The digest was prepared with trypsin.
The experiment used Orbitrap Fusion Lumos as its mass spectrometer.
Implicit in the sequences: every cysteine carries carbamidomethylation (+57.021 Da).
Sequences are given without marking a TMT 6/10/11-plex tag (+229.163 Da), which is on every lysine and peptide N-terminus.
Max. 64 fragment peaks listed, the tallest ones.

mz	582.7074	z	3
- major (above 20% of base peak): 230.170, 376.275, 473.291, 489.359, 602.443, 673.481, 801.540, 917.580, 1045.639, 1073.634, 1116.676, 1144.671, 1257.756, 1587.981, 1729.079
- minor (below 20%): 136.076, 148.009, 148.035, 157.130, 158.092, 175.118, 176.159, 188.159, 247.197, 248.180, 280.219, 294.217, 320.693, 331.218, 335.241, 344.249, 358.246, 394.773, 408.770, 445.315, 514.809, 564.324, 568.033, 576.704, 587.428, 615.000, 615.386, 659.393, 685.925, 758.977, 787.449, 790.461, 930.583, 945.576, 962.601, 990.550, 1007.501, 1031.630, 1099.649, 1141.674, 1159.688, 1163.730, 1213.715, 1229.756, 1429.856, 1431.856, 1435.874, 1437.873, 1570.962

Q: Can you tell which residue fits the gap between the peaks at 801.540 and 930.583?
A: Spacing 129.043 -> glutamate (E), residue mass 129.043.

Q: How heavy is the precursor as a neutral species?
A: 1745.100 Da = 3 × (m/z − 1.00728).

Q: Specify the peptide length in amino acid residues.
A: Number of residues: 9.

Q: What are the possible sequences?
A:
1. KQTEQALLK (confidence 99%)

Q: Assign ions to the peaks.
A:
1073.634: b5
1144.671: b6
230.170: tag ion
489.359: y2
376.275: y1
1257.756: b7
473.291: b4 2+
1116.676: a6
1045.639: a5
602.443: y3
673.481: y4
917.580: a4
801.540: y5
408.770: b3 2+
358.246: b2 2+
685.925: b8 2+
587.428: b1
1159.688: y8
945.576: b4
930.583: y6
1031.630: y7
564.324: b6-NH3 2+
576.704: precursor-H2O 3+
294.217: b1 2+
1229.756: a7
1141.674: y8-H2O